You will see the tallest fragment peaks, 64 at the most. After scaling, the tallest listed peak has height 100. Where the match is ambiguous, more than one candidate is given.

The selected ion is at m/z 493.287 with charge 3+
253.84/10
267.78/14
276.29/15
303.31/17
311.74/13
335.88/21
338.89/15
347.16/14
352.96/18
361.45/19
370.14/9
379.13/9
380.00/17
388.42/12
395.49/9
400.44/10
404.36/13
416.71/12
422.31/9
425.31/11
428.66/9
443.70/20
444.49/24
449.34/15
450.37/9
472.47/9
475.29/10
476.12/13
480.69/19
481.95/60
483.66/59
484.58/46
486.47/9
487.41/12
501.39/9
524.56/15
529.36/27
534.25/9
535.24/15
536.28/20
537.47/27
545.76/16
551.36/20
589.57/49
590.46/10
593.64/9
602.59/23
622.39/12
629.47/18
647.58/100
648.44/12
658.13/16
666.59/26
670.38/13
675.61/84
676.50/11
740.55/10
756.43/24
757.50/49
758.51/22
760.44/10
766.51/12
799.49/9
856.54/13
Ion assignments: 311.74 (b6^2), 361.45 (b7^2), 388.42 (y3), 425.31 (b8^2), 501.39 (y4), 545.76 (b10^2), 551.36 (b5), 589.57 (y10^2), 602.59 (b11^2), 622.39 (b6), 629.47 (y5), 666.59 (b12^2 or y12-H2O^2), 675.61 (y12^2), 757.50 (y6), 758.51 (y6 isotope), 856.54 (y7)
Top hit: KGDLHAVQQILQK
Certainty: firm
Modified residues: none | Chemical formula: C65H112N20O19 | Calculated monoisotopic mass: 1476.8413 Da | Residues whose order the peaks leave open: G2-D3, L4-H5, Q12-K13

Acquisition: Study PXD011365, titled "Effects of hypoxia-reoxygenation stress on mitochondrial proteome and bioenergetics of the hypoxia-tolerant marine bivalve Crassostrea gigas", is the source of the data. The sample material stems from Magallana gigas. Recorded for this sample: material: gill mitochondria; extract: phosphoprotein-enriched mitochondrial proteins. The digesting enzyme was trypsin. MS/MS fragmentation: CID. Fragment m/z values are accurate only to about 0.5.